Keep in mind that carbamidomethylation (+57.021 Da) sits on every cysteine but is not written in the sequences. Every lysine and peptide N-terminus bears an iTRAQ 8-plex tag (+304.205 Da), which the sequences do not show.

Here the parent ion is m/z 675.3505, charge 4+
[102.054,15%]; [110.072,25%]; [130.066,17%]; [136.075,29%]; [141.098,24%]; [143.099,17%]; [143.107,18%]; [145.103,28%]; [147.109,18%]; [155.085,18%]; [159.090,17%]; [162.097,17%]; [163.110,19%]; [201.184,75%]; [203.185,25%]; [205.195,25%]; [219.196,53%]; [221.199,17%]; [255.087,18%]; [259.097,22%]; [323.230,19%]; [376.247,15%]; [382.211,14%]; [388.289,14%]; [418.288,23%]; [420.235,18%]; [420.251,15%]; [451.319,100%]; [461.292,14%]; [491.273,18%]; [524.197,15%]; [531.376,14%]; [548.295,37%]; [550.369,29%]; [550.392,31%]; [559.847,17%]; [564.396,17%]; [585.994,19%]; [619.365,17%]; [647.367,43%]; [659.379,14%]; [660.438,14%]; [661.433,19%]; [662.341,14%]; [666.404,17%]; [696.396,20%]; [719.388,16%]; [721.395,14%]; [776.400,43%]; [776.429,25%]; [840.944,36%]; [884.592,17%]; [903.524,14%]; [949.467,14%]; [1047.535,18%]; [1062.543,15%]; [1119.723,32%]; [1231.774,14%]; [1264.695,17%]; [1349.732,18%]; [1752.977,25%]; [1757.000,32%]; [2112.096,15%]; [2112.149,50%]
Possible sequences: {"DAGVEIEPFGDLNTEAERK": "strong, 90%"}
Modifications: only the fixed ones | Monoisotopic mass: 2697.4071 Da | Cleavages seen: 8 of 18 | Observed mass: 2697.373 Da
Peak identities: 102.05 immonium E; 420.24 b1; 451.32 y1; 491.27 b2; 548.30 b3; 619.37 a4; 647.37 b4; 776.40 b5; 840.94 y12^2; 1264.70 y8

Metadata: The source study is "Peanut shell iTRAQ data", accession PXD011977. The sample analysed here came from Arachis hypogaea. The sample: run type: fraction series; material: shell; extract: high-pH reversed-phase peptide fraction; itraq channels: mixed treatment conditions. Protease for the digest: trypsin. Spectra from TripleTOF 5600.